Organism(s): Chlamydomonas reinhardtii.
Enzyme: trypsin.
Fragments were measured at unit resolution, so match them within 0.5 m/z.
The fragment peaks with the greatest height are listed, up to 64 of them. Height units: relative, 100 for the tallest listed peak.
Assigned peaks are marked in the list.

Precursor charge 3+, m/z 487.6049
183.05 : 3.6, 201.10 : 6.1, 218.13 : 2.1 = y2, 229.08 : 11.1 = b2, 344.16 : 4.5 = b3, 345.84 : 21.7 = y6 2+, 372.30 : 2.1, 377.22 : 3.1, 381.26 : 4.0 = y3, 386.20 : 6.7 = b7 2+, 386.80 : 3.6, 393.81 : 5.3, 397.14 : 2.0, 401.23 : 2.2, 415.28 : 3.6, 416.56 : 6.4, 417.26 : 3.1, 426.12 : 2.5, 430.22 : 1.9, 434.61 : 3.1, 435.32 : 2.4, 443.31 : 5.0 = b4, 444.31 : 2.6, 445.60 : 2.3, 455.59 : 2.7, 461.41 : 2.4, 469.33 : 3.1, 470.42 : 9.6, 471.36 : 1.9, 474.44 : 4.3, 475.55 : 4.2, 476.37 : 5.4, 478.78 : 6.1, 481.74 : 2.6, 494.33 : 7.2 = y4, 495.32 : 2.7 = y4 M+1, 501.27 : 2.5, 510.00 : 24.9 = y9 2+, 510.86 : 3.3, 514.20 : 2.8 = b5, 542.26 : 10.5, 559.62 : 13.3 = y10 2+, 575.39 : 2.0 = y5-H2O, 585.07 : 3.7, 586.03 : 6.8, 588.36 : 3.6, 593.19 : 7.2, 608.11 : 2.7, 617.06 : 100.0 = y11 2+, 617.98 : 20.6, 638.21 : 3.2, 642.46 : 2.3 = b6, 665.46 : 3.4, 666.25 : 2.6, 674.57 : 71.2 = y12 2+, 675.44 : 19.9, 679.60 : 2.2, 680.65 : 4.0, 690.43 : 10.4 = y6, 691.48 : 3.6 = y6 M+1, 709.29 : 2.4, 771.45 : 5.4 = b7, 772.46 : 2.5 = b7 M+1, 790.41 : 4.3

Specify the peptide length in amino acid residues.
Residues: 13.

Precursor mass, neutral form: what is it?
Result 1459.793 Da; calc: (m/z − 1.00728) × 3.

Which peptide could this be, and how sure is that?
IDDVAKEPVLYAK
Confidence: confident, 99%

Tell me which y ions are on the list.
y2, y3, y4, y6, y9, y10, y11 and y12.

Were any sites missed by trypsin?
1 left uncut: after K6.

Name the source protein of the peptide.
Methyltransferase FkbM domain-containing protein (CHLRE_09g386756v5, A0A2K3DCH6), residues 103 to 115.